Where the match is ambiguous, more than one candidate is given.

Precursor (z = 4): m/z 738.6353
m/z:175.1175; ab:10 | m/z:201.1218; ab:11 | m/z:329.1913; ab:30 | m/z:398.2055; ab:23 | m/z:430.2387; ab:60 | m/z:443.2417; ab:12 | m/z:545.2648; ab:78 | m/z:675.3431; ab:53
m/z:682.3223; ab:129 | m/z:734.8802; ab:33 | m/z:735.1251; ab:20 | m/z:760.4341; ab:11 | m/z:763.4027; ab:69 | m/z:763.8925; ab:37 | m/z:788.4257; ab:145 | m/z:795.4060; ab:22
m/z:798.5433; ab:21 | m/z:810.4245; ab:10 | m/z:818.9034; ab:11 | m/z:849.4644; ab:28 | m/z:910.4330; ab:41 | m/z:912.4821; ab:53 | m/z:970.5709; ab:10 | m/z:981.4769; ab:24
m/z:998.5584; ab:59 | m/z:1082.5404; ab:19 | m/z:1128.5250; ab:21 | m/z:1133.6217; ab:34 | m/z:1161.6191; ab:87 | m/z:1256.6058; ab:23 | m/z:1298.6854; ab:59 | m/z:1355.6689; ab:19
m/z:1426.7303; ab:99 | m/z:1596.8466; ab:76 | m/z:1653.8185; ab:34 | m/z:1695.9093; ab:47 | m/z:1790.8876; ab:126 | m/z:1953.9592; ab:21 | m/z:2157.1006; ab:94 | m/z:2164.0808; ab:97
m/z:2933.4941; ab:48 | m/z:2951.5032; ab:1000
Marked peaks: y1 (175.1175), y3 (329.1913), y4 (430.2387), y5 (545.2648), y6 (682.3223), y7 (795.4060), y7++ (398.2055), y8 (910.4330), y9 (981.4769), y10 (1128.5250), y11 (1256.6058), y12 (1355.6689), y15 (1653.8185), y16 (1790.8876), y17 (1953.9592), y19 (2164.0808), y19++ (1082.5404), b5 (675.3431), b6 (788.4257), b7++ (443.2417), b8 (998.5584), b9 (1161.6191), b10 (1298.6854), b11 (1426.7303), b12++ (763.4027), b13 (1596.8466), b14 (1695.9093), b15++ (912.4821), b18 (2157.1006), y15-NH3++ (818.9034), a6 (760.4341), a8 (970.5709), a9 (1133.6217), prec (2951.5032)
Likeliest peptide: REEFLIPIYHQVAVQFADLHDTPGR [near certain, 99%]
Modified residues: none; Calculated mass: 2950.5090 Da; Precursor mass error: +1.1 ppm; Share of listed intensity explained: 93%; Bond coverage: 19 of 24; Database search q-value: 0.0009; Protein's organism: Homo sapiens; Precursor neutral mass: 2950.512 Da; Peptide ends: one end was not made by the enzyme; Order not fixed by the main ion series: R1-L5, P23-G24

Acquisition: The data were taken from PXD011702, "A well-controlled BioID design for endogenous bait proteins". The sample comes from Homo sapiens. HCT116 cells, doxorubicin 1 µM and biotin 50 µM for 24 h, RIPA lysis, streptavidin bead enrichment of biotinylated proteins, on-bead trypsin digestion, label-free LC-MS/MS on Q Exactive (HCD). Sample conditions: strain: HCT116; material: cells; treatment: doxorubicin and biotin; dose: doxorubicin 1 µM; biotin 50 µM; time: 24 h; medium: McCoy's 5A with dialyzed FBS; extract: streptavidin enrichment of biotinylated proteins. Digestion of the proteins employed trypsin. Acquisition was done on Q Exactive. Multiply charged fragments may be listed at their singly charged m/z, since the data were charge-deconvoluted.